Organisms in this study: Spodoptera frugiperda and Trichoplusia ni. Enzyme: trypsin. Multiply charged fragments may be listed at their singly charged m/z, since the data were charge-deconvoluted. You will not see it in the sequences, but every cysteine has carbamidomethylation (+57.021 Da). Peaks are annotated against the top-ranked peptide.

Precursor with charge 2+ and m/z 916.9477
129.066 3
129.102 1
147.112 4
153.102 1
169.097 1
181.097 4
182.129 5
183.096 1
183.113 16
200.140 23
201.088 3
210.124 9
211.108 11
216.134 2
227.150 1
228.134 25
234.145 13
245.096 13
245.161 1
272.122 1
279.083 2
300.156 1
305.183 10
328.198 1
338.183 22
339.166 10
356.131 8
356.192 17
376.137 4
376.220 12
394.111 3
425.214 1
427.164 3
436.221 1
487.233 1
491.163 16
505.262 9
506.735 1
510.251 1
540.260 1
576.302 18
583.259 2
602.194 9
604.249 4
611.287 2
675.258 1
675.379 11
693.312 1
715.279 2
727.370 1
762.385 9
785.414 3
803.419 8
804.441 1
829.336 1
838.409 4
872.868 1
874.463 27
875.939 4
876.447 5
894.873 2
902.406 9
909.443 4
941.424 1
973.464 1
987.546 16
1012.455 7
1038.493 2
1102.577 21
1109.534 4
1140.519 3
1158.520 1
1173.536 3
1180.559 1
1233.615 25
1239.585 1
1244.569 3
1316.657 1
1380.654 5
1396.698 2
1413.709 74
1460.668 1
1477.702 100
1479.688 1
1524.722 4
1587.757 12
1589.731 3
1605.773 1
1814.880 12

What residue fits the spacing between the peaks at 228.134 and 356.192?
It works out to 128.058, which fits glutamine (Q) (residue mass 128.059).

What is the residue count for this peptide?
17 residues long.

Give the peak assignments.
y1 +K	147.112
y2 +S	234.145
y3 +A	305.183
y4 +A	376.220
y5 +E	505.262
y6 +A	576.302
y8 +QV	803.419
y9 +A	874.463
y10 +L	987.546
y11 +D	1102.577
y12 +M	1233.615
y13 +M[+15.9949]	1380.654
y14 +P	1477.702
y15 +Q	1605.773
b2 +QV	228.134
b3 +Q	356.192
b10	1158.520
y1-18	129.102
y2-18	216.134
y8-18	785.414
y13-64	1316.657
y14-64	1413.709
y14-17	1460.668
y15-18	1587.757
b2-18	210.124
b2-17	211.108
b3-18	338.183
b3-17	339.166
b4-17	436.221
b5-17	583.259
b8-18	941.424
b9-18	1012.455
b10-18	1140.519
b11-18	1239.585
a2	200.140
a3	328.198
internal AE	201.088
internal PM[+15.9949]	245.096
internal AEA	272.122
internal M[+15.9949]M	279.083
internal DLA	300.156
internal PM[+15.9949]M	376.137
internal M[+15.9949]MD	394.111
internal PM[+15.9949]MD	491.163
internal PM[+15.9949]MDL	604.249

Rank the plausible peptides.
QVQPM[+15.9949]MDLAQVAEAASK - 0.98